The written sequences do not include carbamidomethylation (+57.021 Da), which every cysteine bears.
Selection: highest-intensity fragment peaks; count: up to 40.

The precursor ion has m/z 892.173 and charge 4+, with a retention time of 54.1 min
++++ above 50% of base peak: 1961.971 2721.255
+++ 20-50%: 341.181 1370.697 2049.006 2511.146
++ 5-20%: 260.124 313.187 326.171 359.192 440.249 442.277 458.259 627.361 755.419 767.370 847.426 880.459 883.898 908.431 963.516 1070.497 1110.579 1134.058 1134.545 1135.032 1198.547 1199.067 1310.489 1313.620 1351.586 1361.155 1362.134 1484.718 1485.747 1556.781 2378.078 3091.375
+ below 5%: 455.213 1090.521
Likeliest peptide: SATVVSEGNPLDESMSPTAHANPYFAHQGQPGLR
Probability correct: 99%
Mods: none | Formula: C153H233N45O52S | Theoretical neutral mass: 3564.6692 Da | Intensity explained: 80% | Backbone bonds with an ion: 17 of 33 | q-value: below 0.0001 | Species: Sordaria macrospora | Residues the ladder does not order: S1-T3, S6-N9, P10-L11, P17-A21, P23-Y24, A26-H27, G29-Q30, P31-R34
Fragment annotation: 260.124 is b3, 326.171 is int PLD, 341.181 is b4-H2O, 359.192 is b4, 440.249 is b5-H2O, 442.277 is y4, 455.213 is int PLDE, 458.259 is b5, 627.361 is y6, 755.419 is y7, 963.516 is y9, 1090.521 is y20++, 1110.579 is y10, 1134.058 is y21++, 1198.547 is y22++, 1361.155 is y25++, 1370.697 is y12, 1484.718 is y13, 1961.971 is y18, 2049.006 is y19, 2378.078 is y22-H2O, 2511.146 is y23, 2721.255 is y25, 3091.375 is y29-NH3

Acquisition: Sample from Sordaria macrospora. Experimental condition: strain: R19027 (wild type); genotype: wild type; genome: PRJNA391581; material: mycelium; time: 7 days; medium: BMM liquid medium; method: trypsin digestion, pH 8. Proteolysis was carried out with trypsin.